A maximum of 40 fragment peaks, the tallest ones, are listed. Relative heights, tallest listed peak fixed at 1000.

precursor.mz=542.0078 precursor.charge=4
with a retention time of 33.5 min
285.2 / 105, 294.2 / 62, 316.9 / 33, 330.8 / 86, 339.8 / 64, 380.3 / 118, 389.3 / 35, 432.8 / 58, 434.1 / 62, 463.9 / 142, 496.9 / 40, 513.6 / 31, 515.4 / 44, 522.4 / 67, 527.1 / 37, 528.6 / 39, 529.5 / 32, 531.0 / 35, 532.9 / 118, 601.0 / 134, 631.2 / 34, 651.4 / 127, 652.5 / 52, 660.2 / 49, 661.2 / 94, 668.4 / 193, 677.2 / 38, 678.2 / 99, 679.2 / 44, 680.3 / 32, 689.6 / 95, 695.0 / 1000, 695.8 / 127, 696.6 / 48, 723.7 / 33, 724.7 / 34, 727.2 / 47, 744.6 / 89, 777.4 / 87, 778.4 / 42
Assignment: [+57.0215]-KAC[+57.0215]C[+57.0215]TVSTSQELHKDTSR (confidence 30%); else K[+57.0215]AC[+57.0215]C[+57.0215]TVSTSQELHKDTSR (confidence 5%); else none of these (confidence 65%)
Same sequence; the site is what is uncertain.
Measured neutral mass: 2164.002 Da
Labelled peaks for the leading candidate:
  601.0 y10 2+
  651.4 y11 2+
  695.0 y12 2+
  463.9 y12 3+
  744.6 y13 2+
  678.2 b5
  777.4 b6
  660.2 b5-H2O
  661.2 b5-NH3
  679.2 b5 isotope
  778.4 b6 isotope

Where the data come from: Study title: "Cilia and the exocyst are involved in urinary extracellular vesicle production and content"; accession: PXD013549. This one is from Canis lupus familiaris. Experimental condition: strain: MDCK; material: extracellular vesicles from conditioned medium; medium: MEM with 5% exosome-depleted FBS; extract: ultracentrifugation pellet, tryptic digest. Proteins were proteolysed with trypsin. Acquisition instrument: LTQ Orbitrap Elite. Low-resolution MS/MS; allow 0.5 m/z on fragment masses.